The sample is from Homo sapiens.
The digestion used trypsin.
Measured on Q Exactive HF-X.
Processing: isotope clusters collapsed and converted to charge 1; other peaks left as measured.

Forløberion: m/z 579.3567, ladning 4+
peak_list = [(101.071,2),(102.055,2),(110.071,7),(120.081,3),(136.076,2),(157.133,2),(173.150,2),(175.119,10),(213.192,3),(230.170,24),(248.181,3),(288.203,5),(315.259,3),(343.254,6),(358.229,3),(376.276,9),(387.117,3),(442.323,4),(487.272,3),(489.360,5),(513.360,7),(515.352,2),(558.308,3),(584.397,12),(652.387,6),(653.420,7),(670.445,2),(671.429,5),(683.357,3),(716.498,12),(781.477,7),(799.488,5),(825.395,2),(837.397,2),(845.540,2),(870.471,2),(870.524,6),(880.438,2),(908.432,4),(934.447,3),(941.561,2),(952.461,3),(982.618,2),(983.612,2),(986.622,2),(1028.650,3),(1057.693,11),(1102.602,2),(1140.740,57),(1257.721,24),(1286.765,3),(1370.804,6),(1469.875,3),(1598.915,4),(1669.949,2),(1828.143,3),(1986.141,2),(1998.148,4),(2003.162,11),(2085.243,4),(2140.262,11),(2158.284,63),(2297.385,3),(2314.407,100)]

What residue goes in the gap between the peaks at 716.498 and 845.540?
The step is 129.042; glutamate (E) has residue mass 129.043 and matches it.

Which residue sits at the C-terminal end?
Arginine, written R.

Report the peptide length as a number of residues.
Its length is 14 residues.

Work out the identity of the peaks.
2314.407 → precursor
1257.721 → b7
230.170 → whole tag
716.498 → y4
1057.693 → y7
175.119 → y1
1370.804 → b8
671.429 → internal-EALK[+229.1629]
1598.915 → b10
558.308 → b3
487.272 → b2
358.229 → b1
1028.650 → b5
1469.875 → b9
1286.765 → y9
1828.143 → y12
845.540 → y5
101.071 → Q immonium
102.055 → E immonium
515.352 → y2-NH3
1669.949 → b11

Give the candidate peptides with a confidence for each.
[+229.1629]-QEALK[+229.1629]NDLVEALK[+229.1629]R
Confidence: firm

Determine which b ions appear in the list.
b1, b2, b3, b5, b7, b8, b9, b10 and b11.